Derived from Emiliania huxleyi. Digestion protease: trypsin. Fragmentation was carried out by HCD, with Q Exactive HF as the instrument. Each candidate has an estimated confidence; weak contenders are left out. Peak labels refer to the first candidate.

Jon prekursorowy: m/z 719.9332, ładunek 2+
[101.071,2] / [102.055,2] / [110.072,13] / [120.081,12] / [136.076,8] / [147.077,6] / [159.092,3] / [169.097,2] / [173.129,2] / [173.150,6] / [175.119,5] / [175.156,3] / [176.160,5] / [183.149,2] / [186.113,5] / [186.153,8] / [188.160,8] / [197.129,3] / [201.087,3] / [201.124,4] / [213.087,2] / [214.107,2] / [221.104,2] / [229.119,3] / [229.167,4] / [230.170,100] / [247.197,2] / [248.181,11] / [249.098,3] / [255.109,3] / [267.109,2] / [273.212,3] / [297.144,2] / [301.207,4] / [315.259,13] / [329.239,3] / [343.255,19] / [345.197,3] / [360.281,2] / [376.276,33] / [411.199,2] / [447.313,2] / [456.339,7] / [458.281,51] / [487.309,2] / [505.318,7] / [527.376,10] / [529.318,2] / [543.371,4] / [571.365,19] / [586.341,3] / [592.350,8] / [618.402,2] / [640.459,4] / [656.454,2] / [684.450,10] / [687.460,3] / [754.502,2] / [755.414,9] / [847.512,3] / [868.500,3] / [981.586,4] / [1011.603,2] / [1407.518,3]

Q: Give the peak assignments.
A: imm. E = 102.055, imm. Y = 136.076, whole tag = 230.170, a_1 = 315.259, b_1 = 343.255, y_1 = 376.276, b_2 = 458.281, y_2-H2O = 487.309, y_2 = 505.318, a_3 = 543.371, b_3 = 571.365, y_3 = 592.350, a_4 = 656.454, b_4 = 684.450, y_4 = 755.414, b_5 = 847.512, y_5 = 868.500, y_6 = 981.586

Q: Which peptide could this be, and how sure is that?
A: [TMT6plex]-LDLLYSEK[TMT6plex], 0.99

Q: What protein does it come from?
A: Uncharacterized protein (EMIHUDRAFT_215799, R1D7V8), residues 256 to 263; it is shared, with other genes numbering 1.